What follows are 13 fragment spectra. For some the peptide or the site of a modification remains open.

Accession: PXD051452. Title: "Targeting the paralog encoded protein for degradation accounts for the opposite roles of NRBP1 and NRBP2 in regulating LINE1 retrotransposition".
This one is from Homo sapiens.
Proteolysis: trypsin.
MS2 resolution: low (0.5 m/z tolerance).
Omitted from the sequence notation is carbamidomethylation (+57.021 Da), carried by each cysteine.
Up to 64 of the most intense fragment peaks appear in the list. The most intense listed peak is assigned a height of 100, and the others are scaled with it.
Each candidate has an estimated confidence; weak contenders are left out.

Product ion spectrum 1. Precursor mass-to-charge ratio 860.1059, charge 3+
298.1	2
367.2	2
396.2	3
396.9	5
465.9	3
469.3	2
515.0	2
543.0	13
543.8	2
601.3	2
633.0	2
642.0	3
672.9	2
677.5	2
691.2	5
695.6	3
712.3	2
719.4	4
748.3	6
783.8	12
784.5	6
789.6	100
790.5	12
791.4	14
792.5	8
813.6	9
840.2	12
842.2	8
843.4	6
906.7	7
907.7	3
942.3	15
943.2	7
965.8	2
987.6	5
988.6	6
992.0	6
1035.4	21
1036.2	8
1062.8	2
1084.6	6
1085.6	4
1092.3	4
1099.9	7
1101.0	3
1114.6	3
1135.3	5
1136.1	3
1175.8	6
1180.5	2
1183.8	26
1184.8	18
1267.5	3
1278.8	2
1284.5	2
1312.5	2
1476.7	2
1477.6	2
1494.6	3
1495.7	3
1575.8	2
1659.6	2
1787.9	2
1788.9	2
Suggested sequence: [Delta:H(2)C(2)]-DAPAESVAYHAQNNPPVPPKPQPK
Estimated confidence: 0.80
Fragment ions: y7++ 396.2; y4 469.3; y10++ 543.0; y22-H2O+++ or y22-NH3+++ 783.8; y22+++ 789.6; y7 791.4; y7 13C 792.5; y16++ 906.7; y17++ 942.3; y9 987.6; y19++ 1035.4; y10 1084.6; y10 13C 1085.6; y20++ 1099.9; y21++ 1135.3; y22++ 1183.8; b14-NH3 1477.6; b14 1494.6; b14 13C 1495.7; b17 1787.9; b17 13C 1788.9

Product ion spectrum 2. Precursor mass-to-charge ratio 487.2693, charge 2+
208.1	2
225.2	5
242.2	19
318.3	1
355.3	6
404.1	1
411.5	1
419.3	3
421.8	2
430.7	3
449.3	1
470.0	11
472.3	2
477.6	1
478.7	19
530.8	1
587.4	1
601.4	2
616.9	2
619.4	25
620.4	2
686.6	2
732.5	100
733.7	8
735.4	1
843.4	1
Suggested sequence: LQLEATE[Methyl]R
Estimated confidence: 0.85
Fragment ions: b2-NH3 225.2; b2 242.2; y2 318.3; b3 355.3; y3 419.3; y7++ 430.7; y5 619.4; y5 13C 620.4; y6 732.5; y6 13C 733.7

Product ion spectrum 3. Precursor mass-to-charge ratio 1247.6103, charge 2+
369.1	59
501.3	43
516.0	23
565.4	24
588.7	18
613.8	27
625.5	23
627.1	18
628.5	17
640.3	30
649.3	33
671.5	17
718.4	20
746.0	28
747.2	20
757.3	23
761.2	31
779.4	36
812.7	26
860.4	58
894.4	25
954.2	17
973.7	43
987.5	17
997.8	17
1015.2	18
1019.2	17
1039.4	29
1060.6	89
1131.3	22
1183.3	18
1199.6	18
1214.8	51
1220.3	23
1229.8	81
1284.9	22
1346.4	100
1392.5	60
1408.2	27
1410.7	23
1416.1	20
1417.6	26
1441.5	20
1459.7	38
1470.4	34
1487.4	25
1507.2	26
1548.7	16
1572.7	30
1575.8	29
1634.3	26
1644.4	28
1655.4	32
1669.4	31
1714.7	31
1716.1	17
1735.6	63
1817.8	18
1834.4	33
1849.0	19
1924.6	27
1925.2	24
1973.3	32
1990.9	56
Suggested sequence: QAADM[Oxidation]ILLDDNFASIVTGVE[Methyl]EGR
Estimated confidence: 0.45
Lower-ranked matches: QAADM[Oxidation]ILLDDNFASIVTGVEE[Methyl]GR, 0.45
Same sequence; the site is what is uncertain.
Fragment ions, taking the likeliest candidate: b4-NH3 369.1; b5-NH3 516.0; y7 761.2; y8 860.4; y9 973.7; b9 987.5; y10 1060.6; y11 1131.3; y13 1392.5; b13-NH3 1417.6; y16 1735.6; b17-NH3 1817.8; y17 1849.0; b19 1990.9

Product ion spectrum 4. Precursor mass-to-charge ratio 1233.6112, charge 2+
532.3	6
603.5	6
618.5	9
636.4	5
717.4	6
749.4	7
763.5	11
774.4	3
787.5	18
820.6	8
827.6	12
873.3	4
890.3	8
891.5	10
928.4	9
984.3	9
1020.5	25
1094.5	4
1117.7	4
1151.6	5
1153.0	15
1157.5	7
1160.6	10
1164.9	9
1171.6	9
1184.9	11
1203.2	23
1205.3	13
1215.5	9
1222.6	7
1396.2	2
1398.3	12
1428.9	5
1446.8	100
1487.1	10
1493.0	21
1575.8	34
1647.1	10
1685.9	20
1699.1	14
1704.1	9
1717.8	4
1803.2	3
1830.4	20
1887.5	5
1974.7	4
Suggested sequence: [Delta:H(2)C(2)]-VFM[Oxidation]EDVGAEPGSILTELGGFEVK
Estimated confidence: 0.35
Fragment ions: b4-NH3 532.3; y11++ 603.5; y7 749.4; b6 763.5; b7 820.6; b8-H2O 873.3; b8 891.5; b9 1020.5; b10 1117.7; b11-NH3 1157.5; y14-H2O 1428.9; y14 1446.8; y15 1575.8; y16 1647.1; y17-H2O 1685.9; y17 1704.1; b16 1717.8

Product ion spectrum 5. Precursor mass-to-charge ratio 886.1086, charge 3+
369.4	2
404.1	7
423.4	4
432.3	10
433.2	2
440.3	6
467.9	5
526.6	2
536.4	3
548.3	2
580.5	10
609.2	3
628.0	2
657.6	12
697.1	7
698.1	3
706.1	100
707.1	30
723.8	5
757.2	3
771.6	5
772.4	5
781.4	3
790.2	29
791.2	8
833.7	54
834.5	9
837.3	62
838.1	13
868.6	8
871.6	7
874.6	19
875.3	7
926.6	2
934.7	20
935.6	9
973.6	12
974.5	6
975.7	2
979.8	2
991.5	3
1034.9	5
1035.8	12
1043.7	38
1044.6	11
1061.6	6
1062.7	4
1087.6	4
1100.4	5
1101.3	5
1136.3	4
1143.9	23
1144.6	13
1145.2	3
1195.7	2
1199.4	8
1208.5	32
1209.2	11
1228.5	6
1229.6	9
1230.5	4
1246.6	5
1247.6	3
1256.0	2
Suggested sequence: QLESLW[Dioxidation]SDSPAPPGPQAGPPSRPPR
Estimated confidence: 0.90
Fragment ions: y8++ 432.3; y9++ 467.9; y11++ 580.5; y13++ 657.6; y14++ 706.1; b6-NH3 772.4; y16++ 790.2; y17++ 833.7; y19++ or y9 934.7; b8-H2O 973.6; b8 991.5; y20++ 1043.7; y22++ 1143.9; y23++ 1208.5; b11-H2O 1228.5; b11-NH3 1229.6; b11-NH3 13C 1230.5; b11 1246.6; b11 13C 1247.6

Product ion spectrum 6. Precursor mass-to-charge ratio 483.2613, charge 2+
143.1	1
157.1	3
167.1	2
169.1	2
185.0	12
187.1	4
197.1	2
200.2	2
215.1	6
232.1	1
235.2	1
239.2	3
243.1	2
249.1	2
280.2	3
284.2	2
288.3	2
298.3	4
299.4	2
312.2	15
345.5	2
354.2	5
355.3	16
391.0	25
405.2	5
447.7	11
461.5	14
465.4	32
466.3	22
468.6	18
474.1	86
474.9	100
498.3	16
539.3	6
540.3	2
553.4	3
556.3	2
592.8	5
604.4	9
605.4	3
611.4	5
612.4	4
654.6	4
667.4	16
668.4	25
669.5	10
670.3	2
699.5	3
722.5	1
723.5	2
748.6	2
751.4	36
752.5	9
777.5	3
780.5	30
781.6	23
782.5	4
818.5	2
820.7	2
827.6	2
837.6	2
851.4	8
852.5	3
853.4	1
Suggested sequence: [Delta:H(2)C(2)]-ASLGLADHR
Estimated confidence: 0.70
Fragment ions: b2-H2O 167.1; b2 185.0; b3-H2O 280.2; b3 298.3; y2 312.2; b4 355.3; b5 468.6; parent-H2O++ 474.1; y4 498.3; b6 539.3; b6 13C 540.3; y5 611.4; b7 654.6; y6 668.4; y6 13C 669.5

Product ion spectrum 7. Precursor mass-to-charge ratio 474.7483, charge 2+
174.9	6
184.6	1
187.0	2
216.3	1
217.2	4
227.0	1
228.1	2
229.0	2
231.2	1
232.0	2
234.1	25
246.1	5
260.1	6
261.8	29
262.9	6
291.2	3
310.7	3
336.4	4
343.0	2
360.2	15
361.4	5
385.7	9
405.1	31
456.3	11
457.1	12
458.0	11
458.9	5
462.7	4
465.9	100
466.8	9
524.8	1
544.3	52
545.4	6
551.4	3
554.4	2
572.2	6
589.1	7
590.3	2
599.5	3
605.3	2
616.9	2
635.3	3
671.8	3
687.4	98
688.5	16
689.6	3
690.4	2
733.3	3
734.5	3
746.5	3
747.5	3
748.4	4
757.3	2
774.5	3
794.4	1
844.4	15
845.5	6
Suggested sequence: NFE[Methyl]ALNAR
Estimated confidence: 0.90
Fragment ions: y1 174.9; y2-H2O 228.1; a2 234.1; y2 246.1; b2 261.8; y3-NH3 343.0; y3 360.2; b3 405.1; y4-NH3 456.3; parent-H2O++ 465.9; y5 544.3; y5 13C 545.4; b5-NH3 572.2; y6 687.4; y6 13C 688.5

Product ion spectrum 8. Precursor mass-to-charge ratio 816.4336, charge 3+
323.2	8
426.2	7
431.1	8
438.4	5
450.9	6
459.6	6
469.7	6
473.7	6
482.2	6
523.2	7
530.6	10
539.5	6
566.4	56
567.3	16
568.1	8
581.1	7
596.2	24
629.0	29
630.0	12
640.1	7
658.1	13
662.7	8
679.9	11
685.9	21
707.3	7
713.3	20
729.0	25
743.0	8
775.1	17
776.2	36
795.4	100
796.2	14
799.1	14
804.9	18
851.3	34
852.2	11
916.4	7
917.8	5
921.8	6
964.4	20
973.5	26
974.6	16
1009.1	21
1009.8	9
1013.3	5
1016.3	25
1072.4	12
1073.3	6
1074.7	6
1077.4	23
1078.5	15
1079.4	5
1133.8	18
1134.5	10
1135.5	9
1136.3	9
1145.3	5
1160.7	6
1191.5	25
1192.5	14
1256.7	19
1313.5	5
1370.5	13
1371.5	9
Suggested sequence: FFILCGLGGIISCGTTHTALVPL
Estimated confidence: 0.55
Fragment ions: b11++ 596.2; y12++ 629.0; y16++ or b15++ 799.1; y8 or b7 851.3; b17++ 917.8; y19++ 964.4; y21++ 1077.4; b11 1191.5; b11 13C 1192.5; y12 1256.7

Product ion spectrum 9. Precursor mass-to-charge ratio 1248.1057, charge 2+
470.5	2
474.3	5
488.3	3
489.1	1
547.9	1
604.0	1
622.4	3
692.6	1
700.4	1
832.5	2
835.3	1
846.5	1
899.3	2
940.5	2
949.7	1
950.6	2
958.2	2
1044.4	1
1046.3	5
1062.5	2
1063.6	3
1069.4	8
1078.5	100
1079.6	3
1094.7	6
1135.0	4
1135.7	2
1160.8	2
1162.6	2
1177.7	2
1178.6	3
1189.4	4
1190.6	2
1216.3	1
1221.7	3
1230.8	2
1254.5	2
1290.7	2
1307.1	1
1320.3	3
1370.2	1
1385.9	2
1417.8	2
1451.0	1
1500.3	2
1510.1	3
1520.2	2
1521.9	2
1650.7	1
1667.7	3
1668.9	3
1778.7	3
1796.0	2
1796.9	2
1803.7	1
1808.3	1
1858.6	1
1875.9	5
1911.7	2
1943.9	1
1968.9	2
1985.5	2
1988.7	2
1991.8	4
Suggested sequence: NLIPFDQM[Oxidation]TIEDLNE[Methyl]AFPETK
Estimated confidence: 0.80
Lower-ranked matches: NLIPFDQM[Oxidation]TIEDLNEAFPE[Methyl]TK, 0.05
Same sequence; the site is what is uncertain.
Fragment ions, taking the likeliest candidate: y4 474.3; y9 1062.5; y18++ 1078.5; b10 1189.4; y14 1667.7; y14 13C 1668.9; y15-NH3 1778.7

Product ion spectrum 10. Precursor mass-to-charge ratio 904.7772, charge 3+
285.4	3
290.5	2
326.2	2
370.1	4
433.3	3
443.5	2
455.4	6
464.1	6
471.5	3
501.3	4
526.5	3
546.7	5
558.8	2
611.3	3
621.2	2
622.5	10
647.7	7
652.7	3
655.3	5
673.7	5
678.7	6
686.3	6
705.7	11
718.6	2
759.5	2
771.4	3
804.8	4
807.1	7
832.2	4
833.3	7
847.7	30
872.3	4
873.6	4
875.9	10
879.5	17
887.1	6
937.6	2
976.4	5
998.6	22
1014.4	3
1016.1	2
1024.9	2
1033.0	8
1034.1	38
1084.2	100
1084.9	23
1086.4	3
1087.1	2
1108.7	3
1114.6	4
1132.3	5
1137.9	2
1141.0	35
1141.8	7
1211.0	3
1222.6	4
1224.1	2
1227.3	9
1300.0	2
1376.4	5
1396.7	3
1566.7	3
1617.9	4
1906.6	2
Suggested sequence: DGPYITAEEAVAVYTTTVHW[Trp->Kynurenin]LESR
Estimated confidence: 0.30
Fragment ions: b4 433.3; b5 546.7; b6 647.7; b7 718.6; b8 847.7; y19++ 1084.2; y20++ 1141.0; y21++ 1222.6

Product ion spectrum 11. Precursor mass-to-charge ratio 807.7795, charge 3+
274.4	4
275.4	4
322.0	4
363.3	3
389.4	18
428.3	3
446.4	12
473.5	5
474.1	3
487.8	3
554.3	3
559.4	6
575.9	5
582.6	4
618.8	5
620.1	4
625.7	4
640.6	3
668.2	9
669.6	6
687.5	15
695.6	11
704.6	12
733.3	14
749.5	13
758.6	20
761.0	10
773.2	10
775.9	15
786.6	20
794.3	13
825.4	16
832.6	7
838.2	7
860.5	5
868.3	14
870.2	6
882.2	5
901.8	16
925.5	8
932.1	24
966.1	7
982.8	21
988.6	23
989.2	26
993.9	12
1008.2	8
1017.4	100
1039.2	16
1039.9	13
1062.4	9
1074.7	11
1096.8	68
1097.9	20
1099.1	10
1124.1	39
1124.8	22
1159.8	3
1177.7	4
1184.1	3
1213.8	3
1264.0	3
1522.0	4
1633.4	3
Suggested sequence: FGAQLAHIQALISGIE[Methyl]AQLGDVR
Estimated confidence: 0.90
Fragment ions: y2 274.4; b7++ 363.3; y3 389.4; y4-H2O 428.3; y4 446.4; y5 559.4; b11++ 575.9; y6-H2O 669.6; y6 687.5; b14-H2O++ 695.6; b14++ 704.6; y7 758.6; b15++ 761.0; b16++ 832.6; b17++ 868.3; y8 901.8; b18++ 932.1; b19++ 988.6; b20-H2O++ 1008.2; b20++ 1017.4; b21++ 1074.7; b22++ 1124.1; b12 1264.0

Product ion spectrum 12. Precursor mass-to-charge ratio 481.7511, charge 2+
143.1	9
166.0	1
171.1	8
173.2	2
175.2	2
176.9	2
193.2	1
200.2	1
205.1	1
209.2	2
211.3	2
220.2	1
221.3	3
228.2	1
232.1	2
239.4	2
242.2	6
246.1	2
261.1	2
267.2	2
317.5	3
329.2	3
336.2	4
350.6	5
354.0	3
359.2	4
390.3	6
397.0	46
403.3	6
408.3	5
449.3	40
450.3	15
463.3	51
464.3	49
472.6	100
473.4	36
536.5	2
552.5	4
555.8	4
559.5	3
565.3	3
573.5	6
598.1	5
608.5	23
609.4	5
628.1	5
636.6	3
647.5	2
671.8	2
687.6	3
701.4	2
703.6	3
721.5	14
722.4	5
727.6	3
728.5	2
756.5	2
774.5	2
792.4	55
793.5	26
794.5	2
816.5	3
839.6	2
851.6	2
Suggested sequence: GIALW[Dioxidation]GGEK
Estimated confidence: 0.90
Fragment ions: a2 143.1; b3 242.2; y4 390.3; y7++ 397.0; parent-H2O++ 472.6; b5 573.5; y5 608.5; y5 13C 609.4; b7 687.6; y6 721.5; y6 13C 722.4; y7-H2O 774.5; y7 792.4; y7 13C 793.5; b8 816.5

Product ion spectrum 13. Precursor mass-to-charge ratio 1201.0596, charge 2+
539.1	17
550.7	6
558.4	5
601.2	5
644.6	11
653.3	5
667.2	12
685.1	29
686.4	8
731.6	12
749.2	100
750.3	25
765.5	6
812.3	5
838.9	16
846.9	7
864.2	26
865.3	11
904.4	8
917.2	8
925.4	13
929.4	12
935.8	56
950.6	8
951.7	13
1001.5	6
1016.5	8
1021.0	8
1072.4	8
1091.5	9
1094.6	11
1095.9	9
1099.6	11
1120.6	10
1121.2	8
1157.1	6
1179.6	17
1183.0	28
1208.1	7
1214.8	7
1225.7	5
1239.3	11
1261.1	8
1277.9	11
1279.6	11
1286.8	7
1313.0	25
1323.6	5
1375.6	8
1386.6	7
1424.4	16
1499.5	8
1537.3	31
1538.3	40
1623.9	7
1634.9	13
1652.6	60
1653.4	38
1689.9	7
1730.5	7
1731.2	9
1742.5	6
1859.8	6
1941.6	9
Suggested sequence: VNPVEYSIVM[Oxidation]EFLDPGGPM[Dioxidation]MK
Estimated confidence: 0.15
Lower-ranked matches: VNPVEYSIVM[Oxidation]EFLDPGGPMM[Dioxidation]K, 0.15
Same sequence; the site is what is uncertain.
Fragment ions, taking the likeliest candidate: b5 539.1; b6-NH3 685.1; y7 749.2; y7 13C 750.3; y8 864.2; y8 13C 865.3; b9 1001.5; y19++ 1094.6; b12 1424.4; y13 1499.5; b13 1537.3; b14 1652.6; b14 13C 1653.4